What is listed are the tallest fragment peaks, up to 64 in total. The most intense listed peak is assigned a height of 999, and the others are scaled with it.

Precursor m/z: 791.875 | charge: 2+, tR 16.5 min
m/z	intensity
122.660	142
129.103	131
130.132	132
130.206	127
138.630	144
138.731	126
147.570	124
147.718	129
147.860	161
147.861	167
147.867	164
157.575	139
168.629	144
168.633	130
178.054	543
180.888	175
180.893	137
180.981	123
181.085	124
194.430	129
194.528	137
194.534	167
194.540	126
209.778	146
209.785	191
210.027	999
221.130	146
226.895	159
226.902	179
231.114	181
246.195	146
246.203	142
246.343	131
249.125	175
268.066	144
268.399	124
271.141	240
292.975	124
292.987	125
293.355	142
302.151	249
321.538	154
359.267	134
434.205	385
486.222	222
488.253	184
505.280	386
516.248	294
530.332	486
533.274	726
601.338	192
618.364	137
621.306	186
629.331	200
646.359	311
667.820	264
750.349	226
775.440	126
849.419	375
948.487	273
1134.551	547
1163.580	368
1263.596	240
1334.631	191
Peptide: FTAEGEVVEC(+57.02)KGEK, 99%
Molecular formula: C67H107N17O25S
Monoisotopic mass: 1581.7345 Da
Intensity explained: 23%
Bond coverage: 7 of 13
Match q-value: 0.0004
Protein: Putative beta-lactamase-inhibitor-like PepSY-like domain-containing protein (KsCSTR_11970, Q1PYA3)
Taxon: Kuenenia stuttgartiensis
Neutral mass: 1581.735 Da
Order not shown by the fragments: F1-T2, G5-E6, C10-K14
Fragment annotation: y5 (621.306); y6 (750.349); y7 (849.419); y8 (948.487); y10 (1134.551); y11 (1263.596); y12 (1334.631); y12++ (667.820); b2 (249.125); y1-H2O (129.103); b2-H2O (231.114); b3-H2O (302.151); a2 (221.130)

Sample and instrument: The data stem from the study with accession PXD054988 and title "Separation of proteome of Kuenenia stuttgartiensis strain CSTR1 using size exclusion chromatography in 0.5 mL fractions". The sample was obtained from Candidatus Kuenenia stuttgartensis. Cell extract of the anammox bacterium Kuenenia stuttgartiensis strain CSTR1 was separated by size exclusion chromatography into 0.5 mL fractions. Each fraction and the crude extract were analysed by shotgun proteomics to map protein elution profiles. Experimental condition: run type: fraction series; strain: CSTR1; material: cell extract; extract: size exclusion fraction F4 (0.5 mL); fraction: F4. Digestion protease: trypsin. The mass spectrometer used was Orbitrap Fusion, with HCD as the fragmentation method.